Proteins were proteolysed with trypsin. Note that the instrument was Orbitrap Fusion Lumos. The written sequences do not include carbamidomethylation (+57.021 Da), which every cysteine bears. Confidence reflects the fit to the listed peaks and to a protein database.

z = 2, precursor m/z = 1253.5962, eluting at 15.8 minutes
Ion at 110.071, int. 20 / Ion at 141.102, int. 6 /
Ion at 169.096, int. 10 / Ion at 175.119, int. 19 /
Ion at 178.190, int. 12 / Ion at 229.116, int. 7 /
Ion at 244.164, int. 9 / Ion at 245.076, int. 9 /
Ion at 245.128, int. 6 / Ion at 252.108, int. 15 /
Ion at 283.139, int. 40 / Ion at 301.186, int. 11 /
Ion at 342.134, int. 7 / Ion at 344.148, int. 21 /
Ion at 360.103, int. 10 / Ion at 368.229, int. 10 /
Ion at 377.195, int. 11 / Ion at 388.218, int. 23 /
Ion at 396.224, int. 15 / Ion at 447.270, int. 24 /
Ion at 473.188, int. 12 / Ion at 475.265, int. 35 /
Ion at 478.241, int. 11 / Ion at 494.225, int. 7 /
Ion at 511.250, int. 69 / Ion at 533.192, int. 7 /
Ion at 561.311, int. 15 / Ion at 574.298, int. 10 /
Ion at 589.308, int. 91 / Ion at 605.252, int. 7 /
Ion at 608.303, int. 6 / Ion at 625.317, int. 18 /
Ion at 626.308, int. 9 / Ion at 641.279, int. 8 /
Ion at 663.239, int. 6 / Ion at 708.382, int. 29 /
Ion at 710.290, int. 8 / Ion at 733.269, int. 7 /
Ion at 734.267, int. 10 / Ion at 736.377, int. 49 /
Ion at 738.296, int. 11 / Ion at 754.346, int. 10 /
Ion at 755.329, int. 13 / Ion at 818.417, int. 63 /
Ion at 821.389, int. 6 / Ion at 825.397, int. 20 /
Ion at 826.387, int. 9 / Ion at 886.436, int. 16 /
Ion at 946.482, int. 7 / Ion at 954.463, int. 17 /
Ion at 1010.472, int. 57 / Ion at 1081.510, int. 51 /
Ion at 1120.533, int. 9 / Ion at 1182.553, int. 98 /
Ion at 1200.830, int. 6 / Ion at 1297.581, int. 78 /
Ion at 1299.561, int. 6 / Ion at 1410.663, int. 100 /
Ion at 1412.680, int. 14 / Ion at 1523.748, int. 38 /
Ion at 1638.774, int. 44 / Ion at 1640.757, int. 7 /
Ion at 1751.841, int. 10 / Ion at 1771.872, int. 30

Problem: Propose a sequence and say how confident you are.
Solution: IDDEPANLDILDTAGQAEFTAMR
P(correct): 0.99

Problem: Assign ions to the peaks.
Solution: y1 = 175.119, y3 = 377.195, y4 = 478.241, y5 = 625.317, y6 = 754.346, y7 = 825.397, y9 = 1010.472, y10 = 1081.510, y11 = 1182.553, y12 = 1297.581, y13 = 1410.663, y14 = 1523.748, y15 = 1638.774, y16 = 1751.841, b2 = 229.116, b3 = 344.148, b4 = 473.188, b6 = 641.279, b7 = 755.329, b7-17 = 738.296, int PA-28 = 141.102, int PA = 169.096, int DE = 245.076, int PAN = 283.139, int DDE = 360.103, int PANL = 396.224, int PANLD = 511.250

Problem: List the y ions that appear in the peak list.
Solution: y1, y3, y4, y5, y6, y7, y9, y10, y11, y12, y13, y14, y15 and y16.